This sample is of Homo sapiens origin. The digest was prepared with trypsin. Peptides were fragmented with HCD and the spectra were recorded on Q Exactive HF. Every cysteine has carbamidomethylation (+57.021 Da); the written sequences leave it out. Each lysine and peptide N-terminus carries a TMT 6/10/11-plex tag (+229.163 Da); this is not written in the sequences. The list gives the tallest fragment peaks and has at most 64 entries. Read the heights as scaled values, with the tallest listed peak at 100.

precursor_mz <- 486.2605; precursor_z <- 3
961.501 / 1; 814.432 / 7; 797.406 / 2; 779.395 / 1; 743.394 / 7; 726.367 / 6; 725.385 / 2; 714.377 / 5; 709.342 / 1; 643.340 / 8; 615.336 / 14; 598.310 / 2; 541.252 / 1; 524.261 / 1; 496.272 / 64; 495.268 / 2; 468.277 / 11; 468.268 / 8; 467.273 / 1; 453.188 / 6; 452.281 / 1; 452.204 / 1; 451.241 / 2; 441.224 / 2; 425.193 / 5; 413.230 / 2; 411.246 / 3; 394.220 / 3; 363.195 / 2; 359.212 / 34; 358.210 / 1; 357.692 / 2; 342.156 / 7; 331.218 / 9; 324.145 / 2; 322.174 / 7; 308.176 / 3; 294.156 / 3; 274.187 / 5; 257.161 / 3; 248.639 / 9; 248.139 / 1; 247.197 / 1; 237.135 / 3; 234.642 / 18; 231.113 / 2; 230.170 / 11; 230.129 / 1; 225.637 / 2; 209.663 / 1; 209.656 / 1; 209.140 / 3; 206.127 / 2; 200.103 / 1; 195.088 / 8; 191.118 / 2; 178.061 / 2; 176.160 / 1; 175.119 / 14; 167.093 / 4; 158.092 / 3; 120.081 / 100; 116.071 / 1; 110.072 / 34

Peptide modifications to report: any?
Nope.

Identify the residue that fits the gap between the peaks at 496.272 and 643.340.
The distance between the peaks is 147.068, which fits the residue mass of phenylalanine (F), 147.068.

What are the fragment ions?
175.12: y1, 274.19: y2, 411.25: y3, 206.13: y3(2+), 468.27: y4, 615.34: y5, 743.39: y6, 814.43: y7, 961.50: y8, 359.21: b1, 496.27: b2, 248.64: b2(2+), 643.34: b3, 322.17: b3(2+), 714.38: b4, 357.69: b4(2+), 158.09: y1-17, 257.16: y2-17, 394.22: y3-17, 451.24: y4-17, 598.31: y5-17, 726.37: y6-17, 797.41: y7-17, 331.22: a1, 468.28: a2, 167.09: int GH-28, 195.09: int GH, 200.10: int AQ, 209.14: int HV-28, 237.14: int HV, 294.16: int GHV, 342.16: int FGH, 441.22: int FGHV, 110.07: imm H, 120.08: imm F, 230.17: cleaved tag

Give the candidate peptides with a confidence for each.
EHFAQFGHVR (0.99)